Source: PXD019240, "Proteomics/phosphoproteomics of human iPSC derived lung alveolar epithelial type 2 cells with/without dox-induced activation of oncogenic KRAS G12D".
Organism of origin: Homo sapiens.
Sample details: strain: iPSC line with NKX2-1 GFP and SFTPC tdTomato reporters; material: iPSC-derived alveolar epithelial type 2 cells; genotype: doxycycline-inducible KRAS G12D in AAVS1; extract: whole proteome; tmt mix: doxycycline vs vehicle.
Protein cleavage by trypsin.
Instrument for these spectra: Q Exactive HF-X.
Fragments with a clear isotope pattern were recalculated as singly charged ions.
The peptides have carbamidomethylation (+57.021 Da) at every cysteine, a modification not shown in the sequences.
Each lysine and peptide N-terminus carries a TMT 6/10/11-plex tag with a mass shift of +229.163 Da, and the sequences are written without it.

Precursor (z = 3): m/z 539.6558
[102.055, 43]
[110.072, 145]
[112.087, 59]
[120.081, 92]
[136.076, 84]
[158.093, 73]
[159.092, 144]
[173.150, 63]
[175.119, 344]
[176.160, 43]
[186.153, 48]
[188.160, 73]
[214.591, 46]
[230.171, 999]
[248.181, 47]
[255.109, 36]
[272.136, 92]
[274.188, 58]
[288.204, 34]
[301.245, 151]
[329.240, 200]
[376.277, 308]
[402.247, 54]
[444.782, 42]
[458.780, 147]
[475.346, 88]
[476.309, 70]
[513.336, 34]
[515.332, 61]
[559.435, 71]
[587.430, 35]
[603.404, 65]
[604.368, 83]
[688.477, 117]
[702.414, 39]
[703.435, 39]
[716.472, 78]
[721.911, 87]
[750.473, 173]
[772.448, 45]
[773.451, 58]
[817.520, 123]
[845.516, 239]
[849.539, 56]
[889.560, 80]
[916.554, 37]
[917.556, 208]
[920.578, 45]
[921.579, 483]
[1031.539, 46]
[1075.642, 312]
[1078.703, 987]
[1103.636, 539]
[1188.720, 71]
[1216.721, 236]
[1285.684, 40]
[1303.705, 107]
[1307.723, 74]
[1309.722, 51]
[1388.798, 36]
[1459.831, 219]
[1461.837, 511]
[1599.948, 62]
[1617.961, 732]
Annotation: 175.119 = y1 +R, 402.247 = y3 +LN, 515.332 = y4 +L, 772.448 = y6 +AW, 587.430 = b1 +K, 716.472 = b2 +E, 845.516 = b3 +E, 916.554 = b4 +A, 458.780 = b4 2+, 158.093 = y1-NH3, 272.136 = y2-NH3, 559.435 = a1, 688.477 = a2, 817.520 = a3, 102.055 = E immonium, 112.087 = R-NH3 immonium, 159.092 = W immonium, 230.171 = cleaved tag
Interpretation: KEEAWLLNR (99%)
Formula: C68[13C]8H123N17[15N]2O19
Precursor error: +0.2 ppm
Bonds covered: 7 of 8
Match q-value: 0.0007
Protein: Centrosomal protein of 131 kDa (CEP131, Q9UPN4)
Position in protein: 876-884
Species: Homo sapiens
Measured neutral mass: 1615.946 Da
Order not fixed by the main ion series: L7-N8